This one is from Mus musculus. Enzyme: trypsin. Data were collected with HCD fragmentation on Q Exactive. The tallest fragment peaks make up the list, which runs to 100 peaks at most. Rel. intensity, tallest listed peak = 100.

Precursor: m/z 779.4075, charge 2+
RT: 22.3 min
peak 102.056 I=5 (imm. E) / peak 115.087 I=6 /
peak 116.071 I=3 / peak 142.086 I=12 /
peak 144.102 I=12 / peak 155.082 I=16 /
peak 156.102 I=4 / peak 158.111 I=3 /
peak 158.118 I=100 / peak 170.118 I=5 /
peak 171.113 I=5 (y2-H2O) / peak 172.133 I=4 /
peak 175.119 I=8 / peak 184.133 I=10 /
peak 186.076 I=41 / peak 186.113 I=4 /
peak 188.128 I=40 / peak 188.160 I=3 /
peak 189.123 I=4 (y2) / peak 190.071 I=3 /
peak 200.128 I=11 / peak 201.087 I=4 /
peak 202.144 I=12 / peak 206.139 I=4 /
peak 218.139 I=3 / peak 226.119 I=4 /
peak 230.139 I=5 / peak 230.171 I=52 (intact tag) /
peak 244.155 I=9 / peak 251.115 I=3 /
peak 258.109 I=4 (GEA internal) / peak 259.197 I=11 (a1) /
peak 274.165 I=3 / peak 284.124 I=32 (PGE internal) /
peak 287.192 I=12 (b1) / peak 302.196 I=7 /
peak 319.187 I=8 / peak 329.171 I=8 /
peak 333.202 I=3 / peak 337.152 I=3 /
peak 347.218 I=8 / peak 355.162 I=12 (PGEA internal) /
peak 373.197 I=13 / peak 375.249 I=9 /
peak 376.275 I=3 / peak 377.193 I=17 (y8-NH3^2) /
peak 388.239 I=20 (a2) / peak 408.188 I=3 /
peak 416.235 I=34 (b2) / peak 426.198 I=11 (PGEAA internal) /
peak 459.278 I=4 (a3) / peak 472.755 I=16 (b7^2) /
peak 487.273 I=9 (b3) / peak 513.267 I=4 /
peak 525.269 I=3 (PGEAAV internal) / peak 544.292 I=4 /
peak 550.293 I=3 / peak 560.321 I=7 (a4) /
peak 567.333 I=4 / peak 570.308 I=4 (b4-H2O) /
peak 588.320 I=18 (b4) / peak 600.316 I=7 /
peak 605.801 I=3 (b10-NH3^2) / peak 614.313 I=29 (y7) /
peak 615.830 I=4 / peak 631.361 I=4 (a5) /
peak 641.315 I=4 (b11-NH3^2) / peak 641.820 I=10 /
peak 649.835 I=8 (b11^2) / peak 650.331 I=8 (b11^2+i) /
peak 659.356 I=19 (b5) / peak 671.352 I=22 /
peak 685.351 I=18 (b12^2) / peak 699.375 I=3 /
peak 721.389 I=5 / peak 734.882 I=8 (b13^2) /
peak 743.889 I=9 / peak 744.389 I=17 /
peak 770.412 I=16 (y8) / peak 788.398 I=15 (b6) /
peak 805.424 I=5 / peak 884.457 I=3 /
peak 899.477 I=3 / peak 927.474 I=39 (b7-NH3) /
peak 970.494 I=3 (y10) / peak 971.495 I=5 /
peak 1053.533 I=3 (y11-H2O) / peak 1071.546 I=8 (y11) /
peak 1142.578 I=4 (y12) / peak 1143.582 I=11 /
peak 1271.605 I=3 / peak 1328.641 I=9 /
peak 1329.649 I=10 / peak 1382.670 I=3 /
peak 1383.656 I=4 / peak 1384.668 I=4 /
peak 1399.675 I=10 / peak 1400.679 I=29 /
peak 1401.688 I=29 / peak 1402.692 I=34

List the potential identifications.
(tmt)-GEATAERPGEAAVA
Estimated confidence: 0.99

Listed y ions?
y2, y7, y8, y10, y11 and y12.

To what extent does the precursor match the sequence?
+0.5 ppm, based on a calculated m/z of 779.4071.

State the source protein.
Myristoylated alanine-rich C-kinase substrate (Marcks, P26645), residues 12 to 25.

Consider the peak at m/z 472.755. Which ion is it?
Ion b7^2 is the peak at m/z 472.755: the first 7 residues (GEATAER), charge 2+.